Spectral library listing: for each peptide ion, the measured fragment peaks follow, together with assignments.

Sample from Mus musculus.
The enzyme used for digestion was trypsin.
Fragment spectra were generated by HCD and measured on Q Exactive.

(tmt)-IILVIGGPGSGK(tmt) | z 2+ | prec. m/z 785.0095
230.170/10000 [whole tag];569.421/8516 [b3];343.253/7393 [b1];456.337/6792 [b2];788.444/6792 [y7];668.489/5762 [b4];
901.528/4312 [y8];315.258/3738 [a1];674.401/3511 [y5];731.423/2700 [y6];1000.596/2103 [y9];433.296/1663 [y2];
1113.680/1639 [y10];248.180/1631;781.573/1614 [b5];376.275/1605 [y1];1226.764/1243 [y11];838.594/968 [b6];
428.342/950 [a2];520.327/839 [y3];541.426/712 [a3];110.071/685;895.616/637 [b7];640.494/598 [a4];
227.175/576 [internal-IL];173.149/571;1411.885/540;176.159/502;696.354/461;342.270/460;
1413.894/454;188.159/442;136.075/413;1410.886/412;577.350/402 [y4];539.337/347;
186.153/329;455.357/310;770.434/303 [y7-H2O];326.243/300 [internal-ILV];809.441/286;120.081/276;
175.156/267;533.294/237;753.578/237 [a5];229.166/224;100.170/201;883.518/198 [y8-H2O];
187.071/192;175.119/192;199.180/188 [internal-IL-CO];313.242/186;1339.848/184;634.326/184;
1096.551/182;631.319/180;654.362/180;102.055/179;342.250/171;185.164/168 [internal-LV-CO];
633.327/166;213.159/165 [internal-LV];776.002/163 [precursor-H2O++];101.071/154
Est. probability: 0.99

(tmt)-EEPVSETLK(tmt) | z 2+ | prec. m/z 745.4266
230.170/10000 [whole tag];488.254/8011 [b2];1002.601/5903 [y7];359.212/5710 [b1];376.275/5543 [y1];1332.722/3785;
460.259/3645 [a2];806.480/3194 [y5];331.217/2769 [a1];590.406/2656 [y3];1335.731/2595;248.180/2593;
433.296/2470;218.059/2411;120.081/2230;667.396/2116;365.127/2101;596.359/1906;
489.359/1845 [y2];900.450/1812 [b6];1334.732/1773;684.375/1702 [b4];1001.496/1575 [b7];736.423/1458 [precursor-H2O++];
1331.723/1386;1131.642/1272 [y8];656.380/1241 [a4];585.307/1214 [b3];719.448/1124 [y4];771.407/940 [b5];
514.318/938;1114.580/932 [b8];1260.686/841;176.159/831;188.159/819;175.119/808;
173.149/769;997.522/680;905.550/628 [y6];767.468/610;1314.706/596;169.133/587;
133.043/586;1113.634/584 [y8-H2O];766.465/559;301.207/549;845.472/527;1132.587/514;
872.455/506 [a6];983.484/493 [b7-H2O];186.153/493;1317.716/470;101.071/454;104.053/446;
347.707/445;400.275/431;190.064/416;276.134/408;1096.574/386 [b8-H2O];973.502/377 [a7];
984.588/367 [y7-H2O];753.394/364 [b5-H2O];337.132/362;723.414/357
Est. probability: 0.99

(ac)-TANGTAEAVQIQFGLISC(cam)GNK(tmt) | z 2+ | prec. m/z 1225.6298
794.400/10000 [y5];230.170/9414 [whole tag];540.240/7080 [b6-H2O];469.203/5664 [b5-H2O];487.213/4602 [b5];386.166/4556 [b4];
376.275/4338 [y1];547.339/4187 [y3];1077.589/3938 [y8];707.369/3633 [y4];907.484/3359 [y6];687.292/2983 [b7];
669.282/2830 [b7-H2O];309.118/2661;197.092/2505 [b2-H2O];758.329/2141 [b8];329.145/2079 [b3];186.087/2015 [internal-AN];
452.175/1980;299.134/1926;451.192/1871;1352.716/1843 [y10];558.249/1771 [b6];201.086/1705 [internal-AE];
490.317/1638 [y2];523.212/1565;740.318/1417 [b8-H2O];272.123/1411 [internal-AEA];138.055/1334;670.275/1282;
1335.694/1266 [y10-NH3];544.235/1149;327.129/1116;255.108/1108 [internal-NGT-H2O];326.145/1075;470.186/1055 [b5-NH3];
299.170/1050 [internal-AVQ];228.134/1041 [internal-VQ];1020.568/1027 [y7];242.149/1013 [internal-QI];1466.802/949 [y11 isotope];522.229/939;
527.206/916;441.208/882;1465.800/872 [y11];1594.861/852;248.180/834;353.181/806;
459.219/753 [a5];473.198/735;101.071/692 [imm(Q)];368.156/685 [b4-H2O];204.086/668;526.224/657;
359.155/626 [internal-GTAE];212.102/598;370.207/596 [internal-QIQ];344.156/595 [internal-ANGT];424.181/584;144.065/555 [b1];
273.117/555 [internal-NGT];446.238/553 [internal-IQFG];172.071/547 [internal-NG];168.065/533
Est. probability: 0.99

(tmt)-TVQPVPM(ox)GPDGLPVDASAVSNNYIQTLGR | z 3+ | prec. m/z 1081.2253
754.464/10000 [b5];558.344/5405 [b3];1165.594/2937 [y10];726.470/2688 [a5];1804.915/2251 [y17];312.155/2249 [internal-PVD];
169.133/2026 [internal-PV-CO];232.140/1730 [y2];656.306/1683;514.196/1553 [internal-PM(ox)GPD];1264.662/1545 [y11];430.286/1542 [b2];
655.396/1334 [b4];571.217/1323 [internal-PM(ox)GPDG];138.055/1212;245.095/1122 [internal-PM(ox)];1493.767/1095 [y14];383.192/1080 [internal-PDGL];
1422.729/1049 [y13];230.170/1025 [whole tag];1437.757/977 [b12];270.108/963 [internal-GPD];574.331/959 [y5];446.271/901 [y4];
1608.797/832 [y15];1078.562/793 [y9];302.116/791 [internal-PM(ox)G];684.300/784;175.119/775 [y1];620.304/773;
998.553/770 [b7];1335.699/768 [y12];331.217/765 [b1];327.130/734 [internal-GPDG];248.180/714;507.219/714;
197.128/657 [internal-PV];592.309/634;181.097/629;204.086/627;964.517/620 [y8];530.349/564 [a3];
345.224/553 [y3];468.190/553;523.251/540;753.459/531;850.478/508 [y7];452.212/502;
1055.572/499 [b8];687.416/488 [y6];355.196/471;1324.671/433 [b11];412.219/428;168.065/416;
1373.766/415 [b12-CH4SO];1033.862/396;1260.676/392 [b11-CH4SO];661.464/373;212.103/369;337.503/363;
213.087/356 [internal-PD];1835.071/348;1031.411/347;1838.871/337
Est. probability: 0.99